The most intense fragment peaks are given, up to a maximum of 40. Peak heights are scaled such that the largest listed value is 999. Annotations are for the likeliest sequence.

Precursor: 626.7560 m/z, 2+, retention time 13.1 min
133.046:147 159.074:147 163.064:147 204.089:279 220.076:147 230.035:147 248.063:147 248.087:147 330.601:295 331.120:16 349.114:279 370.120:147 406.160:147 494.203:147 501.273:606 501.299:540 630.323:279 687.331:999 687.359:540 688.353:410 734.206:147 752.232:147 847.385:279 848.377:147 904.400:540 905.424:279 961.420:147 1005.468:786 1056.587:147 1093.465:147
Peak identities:
133.046 a1+
159.074 int TG
220.076 a2+
248.063 b2+
331.120 b3-H2O+
349.114 b3+
494.203 y9-H2O++
501.273 y4+
630.323 y5+
687.331 y6+
734.206 b7-H2O+
752.232 b7+
847.385 y7+
848.377 y7+ isotope
904.400 y8+
1005.468 y9+
Leading candidate: C[Carbamidomethyl]STGC[Carbamidomethyl]GEPTQR - 0.99
Molecular formula: C46H77N17O20S2 | Calculated mass: 1251.4972 Da | Error: +0.2 ppm | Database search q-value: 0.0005 | Measured neutral mass: 1251.497 Da | Residues the ladder does not order: C1-S2, P8-R11

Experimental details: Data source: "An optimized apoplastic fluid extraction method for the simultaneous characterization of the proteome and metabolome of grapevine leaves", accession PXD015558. Organism(s): Vitis vinifera. The sample: material: leaf apoplastic fluid; extract: apoplastic proteins, methanol/ammonium acetate precipitated, in-gel trypsin digest. Protein digestion was performed with trypsin. Run on TripleTOF 6600.